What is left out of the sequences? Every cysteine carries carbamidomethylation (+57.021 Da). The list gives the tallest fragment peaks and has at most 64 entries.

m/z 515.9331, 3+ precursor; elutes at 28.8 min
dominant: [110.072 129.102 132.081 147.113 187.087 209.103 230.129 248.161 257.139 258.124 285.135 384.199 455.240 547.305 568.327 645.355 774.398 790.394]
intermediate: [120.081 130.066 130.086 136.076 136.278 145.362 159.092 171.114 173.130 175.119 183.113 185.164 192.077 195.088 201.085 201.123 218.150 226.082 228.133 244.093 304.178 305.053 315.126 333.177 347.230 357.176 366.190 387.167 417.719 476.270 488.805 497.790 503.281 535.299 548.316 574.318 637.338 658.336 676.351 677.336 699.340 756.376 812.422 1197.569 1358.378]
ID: HFVALSTNEAEVTK - 99%
Modifications: none
Formula: C68H108N18O23
Precursor mass error: -3.9 ppm
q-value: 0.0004
Protein match: Glucose-6-phosphate isomerase (SMACR_00816, A0A8S9A3C7)
Protein's organism: Sordaria macrospora
Neutral mass: 1544.777 Da
Residues whose order the peaks leave open: H1-F2, S6-T7
Assignments: 110.072 -> immonium H | 120.081 -> immonium F | 129.102 -> y_1-H2O | 130.086 -> y_1-NH3 | 147.113 -> y_1 | 171.114 -> internal VA | 173.130 -> internal LS-CO | 183.113 -> internal LS-H2O | 201.085 -> internal EA | 201.123 -> internal LS | 226.082 -> internal NE-H2O | 230.129 -> y_4-NH3++ | 244.093 -> internal NE | 248.161 -> y_2 | 257.139 -> a_2 | 285.135 -> b_2 | 347.230 -> y_3 | 366.190 -> b_3-H2O | 384.199 -> b_3 | 455.240 -> b_4 | 476.270 -> y_4 | 547.305 -> y_5 | 568.327 -> b_5 | 637.338 -> b_6-H2O | 658.336 -> y_6-H2O | 676.351 -> y_6 | 790.394 -> y_7

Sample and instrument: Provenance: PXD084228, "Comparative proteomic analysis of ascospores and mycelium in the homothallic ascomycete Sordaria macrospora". The sample originates from Sordaria macrospora. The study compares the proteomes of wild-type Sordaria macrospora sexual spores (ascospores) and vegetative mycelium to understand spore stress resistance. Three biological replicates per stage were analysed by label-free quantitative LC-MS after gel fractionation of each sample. The enzyme used for digestion was trypsin. How were the spectra acquired? On Q Exactive HF, using HCD.